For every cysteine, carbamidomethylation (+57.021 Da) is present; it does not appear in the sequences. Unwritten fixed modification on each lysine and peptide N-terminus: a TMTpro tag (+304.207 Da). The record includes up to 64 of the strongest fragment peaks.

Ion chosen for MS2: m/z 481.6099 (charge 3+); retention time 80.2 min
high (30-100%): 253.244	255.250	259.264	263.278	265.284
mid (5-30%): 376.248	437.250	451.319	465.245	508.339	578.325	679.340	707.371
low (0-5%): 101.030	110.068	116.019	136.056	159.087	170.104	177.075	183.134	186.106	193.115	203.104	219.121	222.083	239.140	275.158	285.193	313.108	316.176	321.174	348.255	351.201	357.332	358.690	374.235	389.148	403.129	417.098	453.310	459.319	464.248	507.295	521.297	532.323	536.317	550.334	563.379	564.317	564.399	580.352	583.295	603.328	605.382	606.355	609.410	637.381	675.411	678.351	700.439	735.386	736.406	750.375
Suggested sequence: AMGDAEIK, probability 0.90
Chemical formula: C50[13C]14H109N11[15N]4O19S; Precursor error: -1.2 ppm; Backbone bonds with an ion: 7 of 7; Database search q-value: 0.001
Explained peaks: 451.319 is y1, 564.399 is y2, 376.248 is b1, 507.295 is b2, 564.317 is b3, 679.340 is b4, 750.375 is b5, 374.235 is y4-NH3 2+, 348.255 is a1, 536.317 is a3

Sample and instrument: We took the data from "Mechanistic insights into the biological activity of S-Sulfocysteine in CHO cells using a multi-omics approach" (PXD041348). Origin (species): Cricetulus griseus. Sample conditions: run type: fraction series; strain: CHO-K1 GS; material: cells; extract: tryptic peptides, high pH reversed-phase fraction; fraction: fraction 2. Digestion enzyme: trypsin. The measurements were made on timsTOF Pro.